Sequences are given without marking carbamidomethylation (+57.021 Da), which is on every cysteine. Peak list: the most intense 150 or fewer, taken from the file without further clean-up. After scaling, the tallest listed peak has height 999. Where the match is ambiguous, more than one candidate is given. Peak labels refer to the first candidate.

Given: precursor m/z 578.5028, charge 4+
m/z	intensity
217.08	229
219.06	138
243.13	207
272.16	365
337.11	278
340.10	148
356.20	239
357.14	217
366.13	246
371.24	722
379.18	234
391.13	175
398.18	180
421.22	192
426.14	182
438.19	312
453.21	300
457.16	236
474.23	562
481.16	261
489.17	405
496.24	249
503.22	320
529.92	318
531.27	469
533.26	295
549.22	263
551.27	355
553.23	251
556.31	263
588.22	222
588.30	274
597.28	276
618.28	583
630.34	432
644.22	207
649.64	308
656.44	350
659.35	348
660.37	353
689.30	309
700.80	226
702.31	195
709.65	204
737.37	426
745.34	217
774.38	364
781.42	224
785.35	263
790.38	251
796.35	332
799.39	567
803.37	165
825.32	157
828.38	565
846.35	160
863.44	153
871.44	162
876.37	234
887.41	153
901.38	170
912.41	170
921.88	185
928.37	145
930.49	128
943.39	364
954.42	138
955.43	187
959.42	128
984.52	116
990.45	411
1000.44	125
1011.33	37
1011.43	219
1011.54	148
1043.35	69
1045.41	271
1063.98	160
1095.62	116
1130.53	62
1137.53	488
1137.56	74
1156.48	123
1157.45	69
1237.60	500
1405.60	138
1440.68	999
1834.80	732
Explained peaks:
1440.68  y(12)+
1834.80  y(15)-NH3+
371.24  y(3)+
1137.53  y(9)+
531.27  y(4)+
990.45  y(8)+
272.16  y(2)+
774.38  y(6)+
659.35  y(5)+
379.18  y(6)-NH3++
1156.48  b(10)-H2O+
1157.45  b(10)-NH3+
ID: EGCLCNHGFVFSEDKCVPR (prob. 90%)
Elemental formula: C97H147N29O31S3
Error: -6.9 ppm
Cleavages seen: 8 of 18
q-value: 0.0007

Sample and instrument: Source organism: Mus musculus. Recorded for this sample: material: sperm from caudal epididymis; time: 8 weeks old; multiplexed genotypes: Tmem232 knockout and wild type. Digestion was done with trypsin. Which instrument? timsTOF Pro. Fragments with a clear isotope pattern were recalculated as singly charged ions.